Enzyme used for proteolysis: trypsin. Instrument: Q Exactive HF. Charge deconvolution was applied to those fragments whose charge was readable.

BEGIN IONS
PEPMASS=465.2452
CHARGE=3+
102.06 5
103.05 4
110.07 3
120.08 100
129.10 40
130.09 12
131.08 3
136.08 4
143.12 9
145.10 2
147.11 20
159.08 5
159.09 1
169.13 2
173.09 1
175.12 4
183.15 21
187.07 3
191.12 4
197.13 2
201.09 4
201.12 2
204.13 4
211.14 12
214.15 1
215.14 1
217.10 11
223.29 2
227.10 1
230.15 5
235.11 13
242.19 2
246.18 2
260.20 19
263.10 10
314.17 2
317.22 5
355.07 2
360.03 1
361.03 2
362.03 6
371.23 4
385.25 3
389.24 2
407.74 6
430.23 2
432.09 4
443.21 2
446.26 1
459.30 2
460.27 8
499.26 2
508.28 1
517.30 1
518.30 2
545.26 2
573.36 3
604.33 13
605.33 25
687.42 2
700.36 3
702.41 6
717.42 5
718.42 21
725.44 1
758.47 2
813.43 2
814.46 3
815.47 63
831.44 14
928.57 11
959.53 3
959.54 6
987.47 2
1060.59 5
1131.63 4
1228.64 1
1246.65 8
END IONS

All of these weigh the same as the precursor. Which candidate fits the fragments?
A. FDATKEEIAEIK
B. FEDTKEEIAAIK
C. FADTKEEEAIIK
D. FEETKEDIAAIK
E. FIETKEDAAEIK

Answer: A (FDATKEEIAEIK).

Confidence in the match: confident
Ion assignments: 120.08: immonium F; 129.10: y1-H2O; 147.11: y1; 260.20: y2; 831.44: y7; 235.11: a2; 130.09: y1-NH3; 263.10: b2; 460.27: y4; 1246.65: y11; 959.54: y8; 702.41: y6; 1060.59: y9; 230.15: int TK; 159.08: int DA-CO; 102.06: immonium E; 1131.63: y10; 201.09: int AE; 371.23: y3-H2O; 573.36: y5; 187.07: int DA; 813.43: y7-H2O; 242.19: y2-H2O; 443.21: int EEIA; 145.10: int AT-CO; 389.24: y3; 987.47: b9-H2O; 430.23: int ATKE; 314.17: int EIA; 1228.64: y11-H2O; 173.09: int AT